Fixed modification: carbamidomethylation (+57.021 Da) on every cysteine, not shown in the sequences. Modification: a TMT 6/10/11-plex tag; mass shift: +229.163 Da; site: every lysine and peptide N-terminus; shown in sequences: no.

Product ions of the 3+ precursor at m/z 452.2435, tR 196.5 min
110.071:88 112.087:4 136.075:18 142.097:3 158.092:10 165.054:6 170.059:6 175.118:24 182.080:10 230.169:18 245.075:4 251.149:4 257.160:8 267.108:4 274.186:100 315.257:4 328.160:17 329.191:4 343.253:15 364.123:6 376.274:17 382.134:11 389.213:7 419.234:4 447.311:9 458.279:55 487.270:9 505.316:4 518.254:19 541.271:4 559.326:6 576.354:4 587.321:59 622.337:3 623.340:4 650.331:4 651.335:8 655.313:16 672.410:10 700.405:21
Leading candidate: LN[+0.9840]ELHEDVR
Confidence in the match: 0.99
PTMs: deamidation on N2; Formula: C55[13C]4H96N15[15N]O20; Monoisotopic mass: 1353.7091 Da; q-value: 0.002
Peak annotations:
175.118: y1+
274.186: y2+
389.213: y3+
518.254: y4+
655.313: y5+
328.160: y5++
343.253: b1+
458.279: b2+
587.321: b3+
700.405: b4+
419.234: b5++
541.271: b7++
158.092: y1-NH3+
257.160: y2-NH3+
315.257: a1+
559.326: a3+
672.410: a4+
245.075: internal N[+0.9840]E
251.149: internal LH
267.108: internal HE
364.123: internal HED-H2O
382.134: internal HED
110.071: immonium H
112.087: immonium R-NH3
230.169: intact tag

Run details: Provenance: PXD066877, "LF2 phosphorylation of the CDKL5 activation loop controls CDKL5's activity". This sample is of Chlamydomonas reinhardtii origin. Sample conditions: method: TMT 6-plex, Q Exactive Plus. Proteolysis was carried out with trypsin. Fragmentation technique: HCD.